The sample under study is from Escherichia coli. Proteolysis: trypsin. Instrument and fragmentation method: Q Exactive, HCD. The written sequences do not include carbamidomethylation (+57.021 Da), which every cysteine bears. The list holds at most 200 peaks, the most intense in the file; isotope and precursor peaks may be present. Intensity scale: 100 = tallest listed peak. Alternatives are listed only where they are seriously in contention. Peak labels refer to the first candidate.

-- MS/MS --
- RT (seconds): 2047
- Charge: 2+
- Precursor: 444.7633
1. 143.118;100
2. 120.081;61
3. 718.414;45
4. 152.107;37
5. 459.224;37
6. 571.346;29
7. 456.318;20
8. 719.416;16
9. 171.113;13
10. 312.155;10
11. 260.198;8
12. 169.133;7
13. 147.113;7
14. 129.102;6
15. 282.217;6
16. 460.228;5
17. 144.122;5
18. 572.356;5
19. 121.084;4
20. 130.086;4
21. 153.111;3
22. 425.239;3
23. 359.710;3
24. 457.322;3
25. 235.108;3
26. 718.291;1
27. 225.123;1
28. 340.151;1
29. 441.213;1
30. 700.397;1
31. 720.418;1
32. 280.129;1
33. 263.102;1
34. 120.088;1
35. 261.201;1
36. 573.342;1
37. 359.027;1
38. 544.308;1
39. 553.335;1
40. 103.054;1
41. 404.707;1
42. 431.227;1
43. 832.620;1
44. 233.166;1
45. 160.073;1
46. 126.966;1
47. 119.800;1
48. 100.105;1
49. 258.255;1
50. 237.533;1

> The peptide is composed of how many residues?
It contains 7 residues.

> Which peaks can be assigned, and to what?
y1	147.113
y2	260.198
y3	456.318
y4	571.346
y5	718.414
y5 2+	359.710
b2	171.113
y1-H2O	129.102
y1-NH3	130.086
y4-H2O	553.335
a2	143.118
int. FD-CO	235.108
int. FD	263.102
int. DK[+68.0262]	312.155
int. DK[+68.0262]L	425.239
int. FDK[+68.0262]	459.224
imm F	120.081
imm F 13C	121.084
a2 13C	144.122
y2 13C	261.201
y3 13C	457.322
int. FDK[+68.0262] 13C	460.228
y5 13C	719.416
y5 13C2	720.418

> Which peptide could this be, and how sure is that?
GLFDK[+68.0262]LK
Reliability: 99%
Alternative assignments: -

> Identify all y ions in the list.
y1, y2, y3, y4 and y5.

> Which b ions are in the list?
b2.

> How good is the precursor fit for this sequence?
Referenced to the computed m/z of 444.7631, the error is +0.4 ppm.